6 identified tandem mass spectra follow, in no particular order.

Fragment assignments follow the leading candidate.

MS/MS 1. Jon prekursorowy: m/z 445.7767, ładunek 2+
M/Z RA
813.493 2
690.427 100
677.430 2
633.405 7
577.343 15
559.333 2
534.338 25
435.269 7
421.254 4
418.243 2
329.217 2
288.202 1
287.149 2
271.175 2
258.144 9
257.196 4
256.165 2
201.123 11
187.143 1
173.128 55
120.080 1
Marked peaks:
y2: 288.202
y3: 435.269
y4: 534.338
y5: 633.405
y6: 690.427
b2: 201.123
b3: 258.144
y2-17: 271.175
y3-17: 418.243
a2: 173.128
int GVV: 256.165
F immonium: 120.080
Plausible peptides:
  SLGVVFRL - almost certain, 99%
Monoisotopic mass: 889.5385 Da
Cleavages seen: 5 of 7
Neutral mass: 889.539 Da

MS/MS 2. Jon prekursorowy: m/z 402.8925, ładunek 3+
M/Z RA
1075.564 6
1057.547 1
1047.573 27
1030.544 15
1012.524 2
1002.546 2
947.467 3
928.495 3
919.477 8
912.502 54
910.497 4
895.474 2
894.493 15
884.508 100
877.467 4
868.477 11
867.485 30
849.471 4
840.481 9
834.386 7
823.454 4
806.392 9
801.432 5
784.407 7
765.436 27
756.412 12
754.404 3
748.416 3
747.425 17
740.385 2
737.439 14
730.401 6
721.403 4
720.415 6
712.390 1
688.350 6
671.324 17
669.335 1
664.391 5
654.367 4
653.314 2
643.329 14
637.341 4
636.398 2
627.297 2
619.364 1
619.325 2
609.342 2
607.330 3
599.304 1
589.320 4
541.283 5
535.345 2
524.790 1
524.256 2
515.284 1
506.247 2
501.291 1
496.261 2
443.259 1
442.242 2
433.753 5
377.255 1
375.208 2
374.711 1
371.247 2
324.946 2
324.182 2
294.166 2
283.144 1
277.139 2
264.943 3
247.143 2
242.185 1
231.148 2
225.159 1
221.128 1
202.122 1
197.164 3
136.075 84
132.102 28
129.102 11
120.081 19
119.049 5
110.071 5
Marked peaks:
y1: 132.102
b2: 242.185
b4: 535.345
b5: 664.391
b6: 765.436
b7: 912.502
b8: 1075.564
y7-18: 947.467
b2-17: 225.159
b5-17^2: 324.182
b6-18: 747.425
b6-17: 748.416
b6-17^2: 374.711
b7-18: 894.493
b7-17: 895.474
b8-18: 1057.547
a6: 737.439
a7: 884.508
a8: 1047.573
int HRET: 524.256
H immonium: 110.071
F immonium: 120.081
Y immonium: 136.075
Plausible peptides:
  KLHRETFYL - almost certain, 99%
Monoisotopic mass: 1205.6557 Da
Cleavages seen: 6 of 8
Neutral mass: 1205.656 Da

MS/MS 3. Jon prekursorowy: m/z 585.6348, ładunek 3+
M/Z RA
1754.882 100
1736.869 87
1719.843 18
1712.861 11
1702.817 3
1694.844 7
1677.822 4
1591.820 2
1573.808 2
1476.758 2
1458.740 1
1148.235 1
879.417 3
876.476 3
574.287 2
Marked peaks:
y6: 876.476
b7: 879.417
b11: 1476.758
b12: 1573.808
b11-18: 1458.740
parent: 1754.882
Plausible peptides:
  RGEHRQDRRERPY - highly likely, 90%
Monoisotopic mass: 1753.8833 Da
Cleavages seen: 3 of 12
Neutral mass: 1753.883 Da

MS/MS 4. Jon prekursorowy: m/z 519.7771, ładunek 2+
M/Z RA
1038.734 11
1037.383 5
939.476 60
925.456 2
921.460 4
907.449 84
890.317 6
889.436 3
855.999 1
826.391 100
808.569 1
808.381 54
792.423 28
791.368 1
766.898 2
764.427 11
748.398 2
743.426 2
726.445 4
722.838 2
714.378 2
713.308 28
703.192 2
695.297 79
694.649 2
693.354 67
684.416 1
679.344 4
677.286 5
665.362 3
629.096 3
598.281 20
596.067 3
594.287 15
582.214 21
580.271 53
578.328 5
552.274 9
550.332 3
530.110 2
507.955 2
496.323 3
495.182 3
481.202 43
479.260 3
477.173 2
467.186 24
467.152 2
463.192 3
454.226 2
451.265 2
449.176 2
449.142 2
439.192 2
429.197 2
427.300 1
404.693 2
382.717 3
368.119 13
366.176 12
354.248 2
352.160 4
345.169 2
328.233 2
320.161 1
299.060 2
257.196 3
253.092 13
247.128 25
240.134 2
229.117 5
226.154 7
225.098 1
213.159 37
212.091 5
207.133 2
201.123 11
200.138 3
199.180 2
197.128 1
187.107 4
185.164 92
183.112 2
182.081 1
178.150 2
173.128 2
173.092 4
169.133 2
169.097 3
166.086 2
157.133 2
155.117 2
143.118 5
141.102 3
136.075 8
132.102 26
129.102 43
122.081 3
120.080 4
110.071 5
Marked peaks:
y1: 132.102
y2: 247.128
y5: 598.281
y6: 713.308
y7: 826.391
y8: 939.476
b2: 213.159
b5: 578.328
b6: 693.354
b7: 792.423
b8: 907.449
b8^2: 454.226
y2-18: 229.117
y5-18: 580.271
y6-18: 695.297
y7-18: 808.381
y7-18^2: 404.693
y8-18: 921.460
b8-18: 889.436
a2: 185.164
a5: 550.332
a6: 665.362
a7: 764.427
int DH-28: 225.098
int DH: 253.092
int HDV: 352.160
int IDH: 366.176
int DHD: 368.119
int DHDV: 467.186
int LIDH: 479.260
int IDHD: 481.202
H immonium: 110.071
Plausible peptides:
  VLIDHDVDL - almost certain, 99%
Monoisotopic mass: 1037.5393 Da
Cleavages seen: 8 of 8
Neutral mass: 1037.540 Da

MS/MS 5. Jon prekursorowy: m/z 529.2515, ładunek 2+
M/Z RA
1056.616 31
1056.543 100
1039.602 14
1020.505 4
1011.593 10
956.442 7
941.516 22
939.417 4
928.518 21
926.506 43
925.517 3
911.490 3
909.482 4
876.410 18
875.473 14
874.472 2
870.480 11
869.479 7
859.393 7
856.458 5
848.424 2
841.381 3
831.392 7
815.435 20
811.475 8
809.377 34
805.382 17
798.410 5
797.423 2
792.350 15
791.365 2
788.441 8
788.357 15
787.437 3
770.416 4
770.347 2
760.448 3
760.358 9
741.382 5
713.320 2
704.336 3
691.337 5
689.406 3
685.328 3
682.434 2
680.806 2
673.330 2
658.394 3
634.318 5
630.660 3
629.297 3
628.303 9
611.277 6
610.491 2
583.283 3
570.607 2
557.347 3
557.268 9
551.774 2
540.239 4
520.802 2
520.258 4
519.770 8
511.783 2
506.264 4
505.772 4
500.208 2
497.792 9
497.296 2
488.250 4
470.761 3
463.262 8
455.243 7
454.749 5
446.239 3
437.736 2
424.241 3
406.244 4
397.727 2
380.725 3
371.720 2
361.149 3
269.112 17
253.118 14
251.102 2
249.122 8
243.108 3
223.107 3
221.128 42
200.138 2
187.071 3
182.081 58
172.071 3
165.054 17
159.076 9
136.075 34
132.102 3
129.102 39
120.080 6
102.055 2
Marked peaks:
y1: 182.081
y2: 253.118
y7: 809.377
y8: 956.442
b2: 249.122
b4: 506.264
b5: 634.318
b6: 691.337
b7: 805.382
b8: 876.410
y7-18: 791.365
y7-17: 792.350
y8-17: 939.417
b4-18: 488.250
b6-18: 673.330
b7-17: 788.357
b8-17: 859.393
a2: 221.128
a8: 848.424
int GNA: 243.108
E immonium: 102.055
F immonium: 120.080
Y immonium: 136.075
Plausible peptides:
  TFKEQGNAY - almost certain, 99%
Monoisotopic mass: 1056.4876 Da
Cleavages seen: 7 of 8
Neutral mass: 1056.488 Da

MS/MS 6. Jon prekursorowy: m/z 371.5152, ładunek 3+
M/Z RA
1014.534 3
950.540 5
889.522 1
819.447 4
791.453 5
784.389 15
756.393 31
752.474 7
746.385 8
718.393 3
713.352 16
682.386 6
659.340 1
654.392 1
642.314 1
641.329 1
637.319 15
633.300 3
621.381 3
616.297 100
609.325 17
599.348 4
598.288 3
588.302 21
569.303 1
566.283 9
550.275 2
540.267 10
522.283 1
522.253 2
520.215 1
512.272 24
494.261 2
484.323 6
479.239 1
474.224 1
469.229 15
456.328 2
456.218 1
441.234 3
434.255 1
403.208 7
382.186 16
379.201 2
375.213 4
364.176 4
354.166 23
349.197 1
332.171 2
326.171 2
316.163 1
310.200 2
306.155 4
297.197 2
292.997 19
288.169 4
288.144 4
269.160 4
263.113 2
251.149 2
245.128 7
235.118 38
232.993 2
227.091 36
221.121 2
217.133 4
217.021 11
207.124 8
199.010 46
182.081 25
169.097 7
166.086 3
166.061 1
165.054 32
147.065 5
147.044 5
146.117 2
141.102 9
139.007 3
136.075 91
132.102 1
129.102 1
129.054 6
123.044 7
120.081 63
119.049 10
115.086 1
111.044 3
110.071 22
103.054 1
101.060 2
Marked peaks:
y1: 182.081
b2: 245.128
b3: 382.186
b4: 479.239
b5: 616.297
b6: 713.352
b7: 784.389
b3-18: 364.176
b5-18: 598.288
a2: 217.133
a5: 588.302
a7: 756.393
int PA-28: 141.102
int PA: 169.097
int PH-28: 207.124
int PH: 235.118
int HPA: 306.155
int PAF: 316.163
int PHP: 332.171
int PHPA: 403.208
int PHPH: 469.229
int PHPAF: 550.275
int PHPHP: 566.283
int PHPHPA: 637.319
H immonium: 110.071
F immonium: 120.081
Y immonium: 136.075
Plausible peptides:
  FPHPHPAFY - almost certain, 99%
Monoisotopic mass: 1111.5240 Da
Cleavages seen: 7 of 8
Neutral mass: 1111.524 Da

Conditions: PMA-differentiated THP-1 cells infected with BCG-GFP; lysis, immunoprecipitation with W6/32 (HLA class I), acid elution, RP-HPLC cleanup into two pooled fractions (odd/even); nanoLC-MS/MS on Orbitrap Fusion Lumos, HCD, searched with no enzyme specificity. Prep note: protease digestion skipped. Instrument: Orbitrap Fusion Lumos.